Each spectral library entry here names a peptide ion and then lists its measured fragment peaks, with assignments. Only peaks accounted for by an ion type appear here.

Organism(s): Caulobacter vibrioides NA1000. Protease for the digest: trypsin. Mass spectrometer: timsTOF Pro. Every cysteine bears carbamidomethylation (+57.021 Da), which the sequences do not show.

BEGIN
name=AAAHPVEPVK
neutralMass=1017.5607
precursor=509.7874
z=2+
Product m/z         relative abundance  assignment
323.182             28                  a4
326.172             10                  int. PVE
343.235             17                  y3
351.177             22                  b4
448.232             2                   b5
454.267             9                   y4-H2O
463.228             4                   int. HPVE
474.270             4                   y9^2
474.772             5                   y9^2 isotope
522.289             5                   int. PVEPV
547.297             5                   b6
650.390             4                   y6-H2O
668.397             95                  y6
676.339             38                  b7
773.396             3                   b8
805.454             20                  y7
872.465             24                  b9
876.485             19                  y8
1018.566            100                 parent
END
Estimated probability: 99%

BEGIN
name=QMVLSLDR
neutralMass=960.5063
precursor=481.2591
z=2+
Product m/z         relative abundance  assignment
242.100             2                   b2-H2O
243.080             3                   b2-NH3
290.144             9                   y2
302.177             3                   y5^2
341.162             2                   b3-H2O
342.147             5                   b3-NH3
344.202             3                   int. MVL
444.264             2                   a4
454.252             7                   b4-H2O
472.255             30                  b4
490.260             69                  y4
542.256             2                   b5-NH3
585.326             6                   y5-H2O
603.346             100                 y5
702.414             63                  y6
769.388             7                   b7-H2O
816.413             2                   y7-NH3
833.447             25                  y7
END
Estimated probability: 99%